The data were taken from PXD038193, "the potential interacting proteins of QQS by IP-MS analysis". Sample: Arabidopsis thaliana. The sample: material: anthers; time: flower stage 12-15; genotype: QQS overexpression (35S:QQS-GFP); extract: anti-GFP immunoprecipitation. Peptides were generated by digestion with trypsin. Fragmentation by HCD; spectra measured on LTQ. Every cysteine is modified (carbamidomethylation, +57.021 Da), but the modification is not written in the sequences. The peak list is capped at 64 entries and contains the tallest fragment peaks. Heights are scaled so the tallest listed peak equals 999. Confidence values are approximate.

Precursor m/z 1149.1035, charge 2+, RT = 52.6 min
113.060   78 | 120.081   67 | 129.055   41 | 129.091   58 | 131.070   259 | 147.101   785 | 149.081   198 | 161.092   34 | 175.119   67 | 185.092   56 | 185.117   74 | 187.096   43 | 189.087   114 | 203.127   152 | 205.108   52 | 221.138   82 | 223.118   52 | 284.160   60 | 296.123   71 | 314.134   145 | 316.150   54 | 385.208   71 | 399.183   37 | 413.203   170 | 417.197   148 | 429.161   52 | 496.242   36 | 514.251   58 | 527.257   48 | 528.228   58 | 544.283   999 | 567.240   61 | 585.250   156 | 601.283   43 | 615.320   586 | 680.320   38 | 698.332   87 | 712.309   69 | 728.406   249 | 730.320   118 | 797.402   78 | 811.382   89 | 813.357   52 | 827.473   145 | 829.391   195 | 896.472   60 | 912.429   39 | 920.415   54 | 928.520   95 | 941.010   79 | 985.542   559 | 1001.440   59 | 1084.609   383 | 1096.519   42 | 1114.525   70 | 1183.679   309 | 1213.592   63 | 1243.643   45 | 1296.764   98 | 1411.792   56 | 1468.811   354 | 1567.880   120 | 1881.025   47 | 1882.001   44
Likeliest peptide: TSLDPSEVGDIVVGTVIAPGSQR
Assignment confidence: 0.99
Molecular formula: C98H165N27O36
Share of listed intensity explained: 70%
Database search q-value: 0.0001
Neutral mass: 2296.192 Da
Fragment ions: y1 at 175.12 | y5 at 544.28 | y6 at 615.32 | y7 at 728.41 | y8 at 827.47 | y9 at 928.52 | y10 at 985.54 | y11 at 1084.61 | y12 at 1183.68 | y13 at 1296.76 | y14 at 1411.79 | y15 at 1468.81 | y16 at 1567.88 | y19++ at 941.01 | b2 at 189.09 | b4 at 417.20 | b5 at 514.25 | b6 at 601.28 | b7 at 730.32 | b8 at 829.39 | b10 at 1001.44 | b11 at 1114.53 | b12 at 1213.59 | y5-NH3 at 527.26 | b3-H2O at 284.16 | b4-H2O at 399.18 | b5-H2O at 496.24 | b7-H2O at 712.31 | b8-H2O at 811.38 | b11-H2O at 1096.52 | a2 at 161.09 | int(PS) at 185.09 | int(PSE-H2O) at 296.12 | int(PSE) at 314.13 | int(SLD) at 316.15 | int(VGDI) at 385.21 | int(SLDP) at 413.20 | int(DPSE) at 429.16 | int(PSEVGD) at 585.25